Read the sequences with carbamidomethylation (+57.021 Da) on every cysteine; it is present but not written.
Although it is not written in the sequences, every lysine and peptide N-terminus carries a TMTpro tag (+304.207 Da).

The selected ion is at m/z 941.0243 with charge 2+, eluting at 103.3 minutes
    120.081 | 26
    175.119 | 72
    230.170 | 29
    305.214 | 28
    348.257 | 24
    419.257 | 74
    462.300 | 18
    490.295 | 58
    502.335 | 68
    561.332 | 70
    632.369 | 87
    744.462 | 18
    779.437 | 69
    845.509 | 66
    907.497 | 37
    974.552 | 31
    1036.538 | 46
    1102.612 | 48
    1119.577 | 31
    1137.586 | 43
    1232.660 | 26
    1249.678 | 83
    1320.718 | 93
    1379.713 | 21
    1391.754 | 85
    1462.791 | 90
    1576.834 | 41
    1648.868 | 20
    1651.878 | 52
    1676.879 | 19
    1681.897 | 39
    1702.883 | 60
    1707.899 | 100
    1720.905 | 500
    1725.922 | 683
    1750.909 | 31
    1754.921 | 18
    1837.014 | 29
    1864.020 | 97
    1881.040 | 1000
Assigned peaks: {"120.081": "imm. F", "175.119": "y1", "305.214": "intact tag", "419.257": "b1", "462.300": "a2", "490.295": "b2", "502.335": "y4", "561.332": "b3", "632.369": "b4", "744.462": "y6", "779.437": "b5", "845.509": "y7", "907.497": "b6", "974.552": "y8", "1036.538": "b7", "1102.612": "y9", "1119.577": "b8-H2O", "1137.586": "b8", "1232.660": "b9-H2O", "1249.678": "y10", "1320.718": "y11", "1379.713": "b10", "1391.754": "y12", "1462.791": "y13", "1881.040": "p"}
Interpretation: NAAAFQETLETLIR
Estimated probability: 99%
Calculated monoisotopic mass: 1880.0328 Da
Share of listed intensity explained: 57%
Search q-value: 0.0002
From protein: Glypican 5 (Gpc5, A0ABK0LRH5)
Position in protein: 176-189

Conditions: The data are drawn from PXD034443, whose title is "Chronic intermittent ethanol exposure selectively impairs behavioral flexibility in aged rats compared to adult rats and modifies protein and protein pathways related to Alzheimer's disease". The sample under study is from Rattus norvegicus. Sample conditions: material: hippocampus; time: young adult (8 weeks old at start); tmt mix: ethanol gavage and water gavage rats; fraction: 7. The peptides result from digestion with trypsin. Instrument | Q Exactive HF.